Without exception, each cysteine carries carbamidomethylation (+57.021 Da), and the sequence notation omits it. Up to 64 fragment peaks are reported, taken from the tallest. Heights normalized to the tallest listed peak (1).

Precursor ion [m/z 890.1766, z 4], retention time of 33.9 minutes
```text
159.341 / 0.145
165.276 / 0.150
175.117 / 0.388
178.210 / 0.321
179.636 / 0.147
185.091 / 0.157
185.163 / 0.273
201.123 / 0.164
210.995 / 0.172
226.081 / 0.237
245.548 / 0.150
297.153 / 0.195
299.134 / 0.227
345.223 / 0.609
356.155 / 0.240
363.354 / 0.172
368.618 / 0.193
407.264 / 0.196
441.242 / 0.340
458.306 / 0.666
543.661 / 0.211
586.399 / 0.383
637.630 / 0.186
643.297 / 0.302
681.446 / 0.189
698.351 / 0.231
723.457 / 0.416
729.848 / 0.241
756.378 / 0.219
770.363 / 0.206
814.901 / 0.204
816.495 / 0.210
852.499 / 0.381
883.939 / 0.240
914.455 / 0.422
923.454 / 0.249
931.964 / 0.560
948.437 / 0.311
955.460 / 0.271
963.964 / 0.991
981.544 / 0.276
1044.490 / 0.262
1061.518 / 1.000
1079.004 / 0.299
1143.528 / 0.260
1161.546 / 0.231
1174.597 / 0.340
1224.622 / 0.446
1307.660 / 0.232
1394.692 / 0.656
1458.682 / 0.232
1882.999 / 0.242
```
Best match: IGDDKNITGFIVENDPSNGISM[Oxidation]NEEEHKLGIR (confident, 99%)
Formula: C150H241N43O55S
Error: -9.3 ppm
Intensity explained: 64%
Bonds covered: 16 of 31
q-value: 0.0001
Protein match: Acyl-CoA dehydrogenase domain protein (Fjoh_4756, A5FAM0)
Position in protein: 201-232
Species: Flavobacterium johnsoniae
Order not shown by the fragments: I1-N6, T8-G9, V12-D15, P16-N18, G19-I20, S21-M22, N23-E24, G30-I31
Matched peaks: 175.117 -> y1, 185.091 -> int. PS, 201.123 -> int. IS, 299.134 -> int. PSN, 345.223 -> y3, 356.155 -> int. PSNG, 458.306 -> y4, 586.399 -> y5, 643.297 -> b6, 723.457 -> y6, 729.848 -> y12^2, 756.378 -> b7, 814.901 -> y14^2, 852.499 -> y7, 914.455 -> b9, 931.964 -> y17-CH4SO^2, 955.460 -> y17-NH3^2, 963.964 -> y17^2, 981.544 -> y8, 1044.490 -> b10-NH3, 1061.518 -> b10, 1174.597 -> b11, 1224.622 -> y10, 1307.660 -> y11-CH4SO, 1394.692 -> y12-CH4SO, 1458.682 -> y12

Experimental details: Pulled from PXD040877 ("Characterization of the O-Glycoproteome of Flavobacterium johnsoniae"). The sample was obtained from Flavobacterium johnsoniae UW101. Protease for the digest: trypsin. Measured on Orbitrap Fusion Lumos.